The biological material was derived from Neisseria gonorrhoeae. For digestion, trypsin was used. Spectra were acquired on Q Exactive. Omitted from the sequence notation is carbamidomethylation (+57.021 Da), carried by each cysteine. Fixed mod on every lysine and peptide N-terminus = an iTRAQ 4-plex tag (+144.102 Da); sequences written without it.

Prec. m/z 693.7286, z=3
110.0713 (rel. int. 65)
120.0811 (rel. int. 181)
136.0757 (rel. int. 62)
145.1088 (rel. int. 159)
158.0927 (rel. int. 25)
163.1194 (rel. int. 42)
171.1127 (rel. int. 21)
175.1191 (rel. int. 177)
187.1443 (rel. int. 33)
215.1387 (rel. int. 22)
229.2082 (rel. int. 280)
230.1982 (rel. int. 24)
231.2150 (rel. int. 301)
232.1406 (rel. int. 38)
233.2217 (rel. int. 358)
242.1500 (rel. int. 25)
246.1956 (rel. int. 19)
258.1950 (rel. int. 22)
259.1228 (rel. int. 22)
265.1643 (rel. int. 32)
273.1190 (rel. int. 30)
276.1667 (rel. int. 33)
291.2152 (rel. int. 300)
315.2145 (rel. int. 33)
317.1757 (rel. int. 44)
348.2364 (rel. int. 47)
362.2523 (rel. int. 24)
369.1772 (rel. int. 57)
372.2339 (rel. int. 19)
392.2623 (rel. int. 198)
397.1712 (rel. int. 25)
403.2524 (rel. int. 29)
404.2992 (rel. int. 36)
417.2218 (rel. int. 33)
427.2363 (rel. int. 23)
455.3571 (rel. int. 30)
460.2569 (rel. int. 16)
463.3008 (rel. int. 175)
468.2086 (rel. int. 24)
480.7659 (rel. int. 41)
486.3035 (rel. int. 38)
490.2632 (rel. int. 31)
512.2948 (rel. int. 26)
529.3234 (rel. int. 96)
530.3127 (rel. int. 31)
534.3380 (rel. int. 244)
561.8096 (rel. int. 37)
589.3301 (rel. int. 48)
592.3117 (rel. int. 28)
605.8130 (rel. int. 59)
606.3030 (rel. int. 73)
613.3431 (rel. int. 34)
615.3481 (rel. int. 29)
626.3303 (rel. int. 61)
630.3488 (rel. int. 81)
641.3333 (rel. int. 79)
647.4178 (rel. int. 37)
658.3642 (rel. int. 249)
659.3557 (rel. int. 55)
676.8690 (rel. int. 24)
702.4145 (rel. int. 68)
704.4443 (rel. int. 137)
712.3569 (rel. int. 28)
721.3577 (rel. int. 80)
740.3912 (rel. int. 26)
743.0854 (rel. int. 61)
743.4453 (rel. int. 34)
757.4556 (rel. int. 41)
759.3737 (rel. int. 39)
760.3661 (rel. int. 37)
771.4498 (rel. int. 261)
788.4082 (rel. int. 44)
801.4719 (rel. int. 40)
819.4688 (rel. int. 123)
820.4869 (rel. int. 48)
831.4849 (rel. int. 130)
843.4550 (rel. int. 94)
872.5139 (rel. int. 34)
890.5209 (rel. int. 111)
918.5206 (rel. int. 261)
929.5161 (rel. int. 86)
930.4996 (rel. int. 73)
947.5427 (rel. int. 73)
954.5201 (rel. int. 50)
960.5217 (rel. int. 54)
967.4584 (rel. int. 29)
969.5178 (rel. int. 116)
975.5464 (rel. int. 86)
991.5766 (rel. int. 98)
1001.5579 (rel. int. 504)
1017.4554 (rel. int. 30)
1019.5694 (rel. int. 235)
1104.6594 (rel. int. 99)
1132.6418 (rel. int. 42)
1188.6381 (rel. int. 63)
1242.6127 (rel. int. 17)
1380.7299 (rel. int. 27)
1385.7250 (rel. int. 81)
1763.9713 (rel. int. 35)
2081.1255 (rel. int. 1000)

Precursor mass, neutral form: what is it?
It is 2078.164 Da, since (m/z − 1.00728) × 3 gives that value.

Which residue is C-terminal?
The residue is lysine (K).

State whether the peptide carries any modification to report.
Yes, record deamidation on N10.

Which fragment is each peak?
291.2152: y1
392.2623: y2
463.3008: y3
534.3380: y4
647.4178: y5
704.4443: y6
819.4688: y7
947.5427: y8
529.3234: b3
265.1643: b3^2
658.3642: b4
771.4498: b5
918.5206: b6
1019.5694: b7
1132.6418: b8
315.2145: y5-18^2
801.4719: y7-18
929.5161: y8-18
930.4996: y8-17
702.4145: y12-18^2
512.2948: b3-17
641.3333: b4-17
1001.5579: b7-18
890.5209: a6
991.5766: a7
1104.6594: a8
242.1500: internal GIA
490.2632: internal FTIQ
120.0811: immonium F
145.1088: whole tag

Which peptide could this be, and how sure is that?
RLDEIFTIQN(+0.98)GIAATK
Estimated probability: 0.99

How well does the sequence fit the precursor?
A theoretical m/z of 693.7278 puts the error at +1.2 ppm.

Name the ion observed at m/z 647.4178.
The peak at m/z 647.4178 is assigned to y5, which represents the last 5 residues (IAATK), charge 1+.